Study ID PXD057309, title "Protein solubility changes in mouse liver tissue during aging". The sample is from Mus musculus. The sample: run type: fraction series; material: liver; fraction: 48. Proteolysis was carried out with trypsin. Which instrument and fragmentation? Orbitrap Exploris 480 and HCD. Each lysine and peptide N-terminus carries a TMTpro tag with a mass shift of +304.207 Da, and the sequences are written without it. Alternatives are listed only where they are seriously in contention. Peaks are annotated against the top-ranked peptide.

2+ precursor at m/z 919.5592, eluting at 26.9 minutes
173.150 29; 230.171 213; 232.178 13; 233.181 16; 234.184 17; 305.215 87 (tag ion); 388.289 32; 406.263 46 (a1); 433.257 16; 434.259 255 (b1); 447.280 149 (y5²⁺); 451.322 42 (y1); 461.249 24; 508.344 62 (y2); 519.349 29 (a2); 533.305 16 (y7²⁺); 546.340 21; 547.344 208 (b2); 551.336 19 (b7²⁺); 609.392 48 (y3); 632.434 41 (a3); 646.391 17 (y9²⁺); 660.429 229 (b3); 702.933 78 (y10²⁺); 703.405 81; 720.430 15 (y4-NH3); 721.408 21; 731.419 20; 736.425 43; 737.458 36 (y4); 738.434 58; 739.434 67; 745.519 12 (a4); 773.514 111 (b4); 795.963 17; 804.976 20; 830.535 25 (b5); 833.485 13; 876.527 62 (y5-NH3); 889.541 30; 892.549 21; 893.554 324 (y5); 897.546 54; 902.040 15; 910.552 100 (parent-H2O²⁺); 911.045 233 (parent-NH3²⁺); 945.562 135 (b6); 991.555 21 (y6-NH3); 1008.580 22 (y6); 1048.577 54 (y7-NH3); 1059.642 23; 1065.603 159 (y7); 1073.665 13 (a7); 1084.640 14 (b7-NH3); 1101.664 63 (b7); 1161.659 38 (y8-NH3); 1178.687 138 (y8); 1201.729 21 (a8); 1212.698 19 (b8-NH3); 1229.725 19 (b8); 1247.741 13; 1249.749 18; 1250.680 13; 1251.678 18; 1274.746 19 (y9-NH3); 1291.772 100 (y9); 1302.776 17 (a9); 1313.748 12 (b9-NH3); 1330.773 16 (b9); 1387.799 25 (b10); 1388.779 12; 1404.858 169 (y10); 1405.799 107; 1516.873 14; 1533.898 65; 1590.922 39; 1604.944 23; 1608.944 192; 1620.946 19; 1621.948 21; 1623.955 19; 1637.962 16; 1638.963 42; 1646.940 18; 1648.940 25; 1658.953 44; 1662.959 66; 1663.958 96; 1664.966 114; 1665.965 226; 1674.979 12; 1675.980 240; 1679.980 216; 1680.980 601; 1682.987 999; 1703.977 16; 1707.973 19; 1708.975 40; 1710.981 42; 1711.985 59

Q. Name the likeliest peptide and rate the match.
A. ELIIGDRQTGK
Conf.: 99%

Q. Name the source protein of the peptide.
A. ATP synthase F(1) complex subunit alpha, mitochondrial (Atp5f1a, Q03265), residues 208 to 218 (other genes whose proteins hold it: 1).

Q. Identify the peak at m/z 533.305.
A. m/z 533.305 = y7²⁺; the last 7 residues (GDRQTGK), charge 2+.

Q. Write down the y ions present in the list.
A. y1, y2, y3, y4, y5, y6, y7, y8, y9 and y10.

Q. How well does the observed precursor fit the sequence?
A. The expected m/z is 919.5532, making the error +6.5 ppm.